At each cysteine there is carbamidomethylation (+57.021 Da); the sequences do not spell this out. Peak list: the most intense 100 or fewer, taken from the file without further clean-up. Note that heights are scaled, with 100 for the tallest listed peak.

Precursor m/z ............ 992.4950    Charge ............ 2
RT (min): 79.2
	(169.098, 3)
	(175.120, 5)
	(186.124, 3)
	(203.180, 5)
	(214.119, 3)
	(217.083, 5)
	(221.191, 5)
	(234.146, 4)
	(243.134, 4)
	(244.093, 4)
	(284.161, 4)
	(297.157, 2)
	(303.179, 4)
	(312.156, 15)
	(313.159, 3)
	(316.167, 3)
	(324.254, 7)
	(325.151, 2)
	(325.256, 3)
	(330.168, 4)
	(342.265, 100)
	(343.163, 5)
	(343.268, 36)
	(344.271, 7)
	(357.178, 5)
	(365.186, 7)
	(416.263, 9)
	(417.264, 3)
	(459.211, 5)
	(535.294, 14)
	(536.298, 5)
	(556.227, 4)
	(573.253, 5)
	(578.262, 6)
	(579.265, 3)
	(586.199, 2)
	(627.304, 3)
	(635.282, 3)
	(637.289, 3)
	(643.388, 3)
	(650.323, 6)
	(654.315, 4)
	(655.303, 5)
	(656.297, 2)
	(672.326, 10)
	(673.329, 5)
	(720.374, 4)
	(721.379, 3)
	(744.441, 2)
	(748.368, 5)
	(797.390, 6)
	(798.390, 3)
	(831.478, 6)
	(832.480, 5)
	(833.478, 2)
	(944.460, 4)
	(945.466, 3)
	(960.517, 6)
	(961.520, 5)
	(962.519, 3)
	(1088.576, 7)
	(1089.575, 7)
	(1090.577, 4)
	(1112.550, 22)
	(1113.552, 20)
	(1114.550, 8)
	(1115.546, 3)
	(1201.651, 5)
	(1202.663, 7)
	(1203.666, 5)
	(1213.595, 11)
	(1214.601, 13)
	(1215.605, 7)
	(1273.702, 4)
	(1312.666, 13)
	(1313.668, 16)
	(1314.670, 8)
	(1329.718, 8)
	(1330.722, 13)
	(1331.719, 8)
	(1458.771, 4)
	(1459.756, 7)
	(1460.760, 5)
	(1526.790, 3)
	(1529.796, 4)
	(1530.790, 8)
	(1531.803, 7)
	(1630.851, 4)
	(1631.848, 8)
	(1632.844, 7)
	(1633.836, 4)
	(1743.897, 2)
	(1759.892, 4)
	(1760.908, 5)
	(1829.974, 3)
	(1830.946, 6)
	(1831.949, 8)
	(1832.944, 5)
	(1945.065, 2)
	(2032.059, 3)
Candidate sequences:
- DTIENVVTPAFFDGIMSK: confident
Modified residues: none
Elemental formula: C89H138N20O29S
Calculated monoisotopic mass: 1982.9659 Da
Precursor error: +4.8 ppm
Matched intensity: 38%
Bond coverage: 13 of 17
Protein match: Endochitinase At2g43620 (At2g43620, O22841)
Position in protein: 88-105
Order not shown by the fragments: D1-T2, P9-A10, G14-I15, S17-K18
Ion assignments: 217.083 is b2 | 234.146 is y2 | 312.156 is b3-H2O | 313.159 is b3-H2O iso1 | 316.167 is int PAF | 325.151 is int ENV-H2O | 330.168 is b3 | 343.163 is int ENV | 357.178 is int IEN | 365.186 is y3 | 459.211 is b4 | 535.294 is y5 | 536.298 is y5 iso1 | 556.227 is b5-NH3 | 573.253 is b5 | 578.262 is int PAFFD | 579.265 is int PAFFD iso1 | 635.282 is int PAFFDG | 650.323 is y6 | 654.315 is b6-H2O | 655.303 is b6-NH3 | 672.326 is b6 | 673.329 is b6 iso1 | 797.390 is y7 | 798.390 is y7 iso1 | 944.460 is y8 | 945.466 is y8 iso1 | 1112.550 is y10 | 1113.552 is y10 iso1 | 1114.550 is y10 iso2 | 1115.546 is y10 iso3 | 1213.595 is y11 | 1214.601 is y11 iso1 | 1215.605 is y11 iso2 | 1312.666 is y12 | 1313.668 is y12 iso1 | 1314.670 is y12 iso2

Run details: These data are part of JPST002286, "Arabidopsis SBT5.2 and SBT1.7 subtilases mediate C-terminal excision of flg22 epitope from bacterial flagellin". Protein cleavage by trypsin. These are HCD spectra acquired on Q Exactive.